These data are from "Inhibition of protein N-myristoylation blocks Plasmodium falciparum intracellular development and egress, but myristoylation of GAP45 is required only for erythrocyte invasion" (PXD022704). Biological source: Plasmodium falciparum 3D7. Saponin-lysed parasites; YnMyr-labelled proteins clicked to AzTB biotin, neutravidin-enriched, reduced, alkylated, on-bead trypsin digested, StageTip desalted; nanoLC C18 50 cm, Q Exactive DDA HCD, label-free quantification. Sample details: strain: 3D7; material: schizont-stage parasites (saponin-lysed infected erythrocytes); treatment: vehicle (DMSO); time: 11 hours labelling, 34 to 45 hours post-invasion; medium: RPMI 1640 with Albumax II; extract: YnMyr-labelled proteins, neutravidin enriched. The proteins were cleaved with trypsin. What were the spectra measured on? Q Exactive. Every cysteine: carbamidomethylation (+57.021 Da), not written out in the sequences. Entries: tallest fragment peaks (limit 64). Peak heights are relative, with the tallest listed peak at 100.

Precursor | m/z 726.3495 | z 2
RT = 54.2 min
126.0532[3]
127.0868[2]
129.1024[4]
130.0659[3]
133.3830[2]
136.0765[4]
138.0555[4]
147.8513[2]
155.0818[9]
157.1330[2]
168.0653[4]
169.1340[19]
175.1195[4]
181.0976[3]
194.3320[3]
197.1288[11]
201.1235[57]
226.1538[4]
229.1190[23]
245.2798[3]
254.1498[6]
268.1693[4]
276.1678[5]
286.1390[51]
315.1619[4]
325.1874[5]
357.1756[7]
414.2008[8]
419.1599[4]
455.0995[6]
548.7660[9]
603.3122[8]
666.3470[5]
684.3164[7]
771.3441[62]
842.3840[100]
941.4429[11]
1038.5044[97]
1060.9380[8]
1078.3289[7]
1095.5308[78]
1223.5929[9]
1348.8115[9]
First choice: DIGAGPVASCFTTR (99%)
Elemental formula: C61H98N18O21S; Theoretical neutral mass: 1450.6875 Da; Mass error: -2.1 ppm; Explained intensity: 84%; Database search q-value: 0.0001; Protein match: Rhoptry neck protein 2 (PF3D7_1452000, Q8IKV6); Neutral mass: 1450.684 Da
Fragment annotation: y(1) = 175.1195 | y(2) = 276.1678 | y(5) = 684.3164 | y(6) = 771.3441 | y(7) = 842.3840 | y(8) = 941.4429 | y(9) = 1038.5044 | y(10) = 1095.5308 | y(12) = 1223.5929 | b(2) = 229.1190 | b(3) = 286.1390 | b(4) = 357.1756 | b(5) = 414.2008 | a(2) = 201.1235 | internal GP-CO = 127.0868 | internal GP = 155.0818 | internal PV-CO = 169.1340 | internal PV = 197.1288 | internal GPV = 254.1498 | internal AGPV = 325.1874